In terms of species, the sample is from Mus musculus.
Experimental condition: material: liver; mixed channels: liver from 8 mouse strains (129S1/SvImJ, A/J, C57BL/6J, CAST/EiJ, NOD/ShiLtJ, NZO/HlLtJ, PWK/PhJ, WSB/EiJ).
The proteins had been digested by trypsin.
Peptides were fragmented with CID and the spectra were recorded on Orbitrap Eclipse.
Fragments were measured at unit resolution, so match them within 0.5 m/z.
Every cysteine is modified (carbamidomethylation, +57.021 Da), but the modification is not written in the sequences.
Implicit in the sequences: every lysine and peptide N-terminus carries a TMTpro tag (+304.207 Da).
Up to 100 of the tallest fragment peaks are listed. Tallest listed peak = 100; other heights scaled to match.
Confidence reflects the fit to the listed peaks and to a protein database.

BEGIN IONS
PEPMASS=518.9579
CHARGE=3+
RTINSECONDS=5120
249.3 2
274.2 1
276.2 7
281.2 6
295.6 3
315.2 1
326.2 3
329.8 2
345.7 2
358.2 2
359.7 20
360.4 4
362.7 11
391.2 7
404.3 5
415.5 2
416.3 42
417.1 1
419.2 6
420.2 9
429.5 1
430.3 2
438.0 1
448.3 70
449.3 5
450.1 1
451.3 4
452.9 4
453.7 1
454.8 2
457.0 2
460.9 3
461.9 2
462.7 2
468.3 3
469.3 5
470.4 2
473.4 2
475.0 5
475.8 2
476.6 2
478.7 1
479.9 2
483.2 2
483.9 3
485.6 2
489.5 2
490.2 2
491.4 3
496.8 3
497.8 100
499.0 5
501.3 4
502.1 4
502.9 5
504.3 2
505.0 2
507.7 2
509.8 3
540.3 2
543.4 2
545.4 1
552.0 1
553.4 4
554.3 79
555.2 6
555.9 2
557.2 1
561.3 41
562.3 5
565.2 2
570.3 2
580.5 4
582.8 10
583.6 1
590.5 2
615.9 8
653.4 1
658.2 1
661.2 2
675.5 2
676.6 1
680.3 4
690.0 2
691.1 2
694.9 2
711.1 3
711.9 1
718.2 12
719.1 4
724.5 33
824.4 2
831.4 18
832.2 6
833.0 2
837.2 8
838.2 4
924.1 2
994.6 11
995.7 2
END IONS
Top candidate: VWQLYIGDTR
Reliability: firm
Could also be: none found
PTMs: only the fixed ones
Calculated mass: 1553.8527 Da
Error: -0.5 ppm
Bonds covered: 8 of 9
Observed mass: 1553.852 Da
Peak assignments: y2 = 276.2, y5 2+ = 281.2, b3 2+ = 359.7, y6 2+ = 362.7, y3 = 391.2, b1 = 404.3, b4 2+ = 416.3, y7 2+ = 419.2, y4 = 448.3, y4 M+1 = 449.3, y8 2+ = 483.2, b5 2+ = 497.8, b6 2+ = 554.3, y5 = 561.3, b7 2+ = 582.8, b2 = 590.5, b3 = 718.2, b3 M+1 = 719.1, y6 = 724.5, b4 = 831.4, b4 M+1 = 832.2, b5 = 994.6, b5 M+1 = 995.7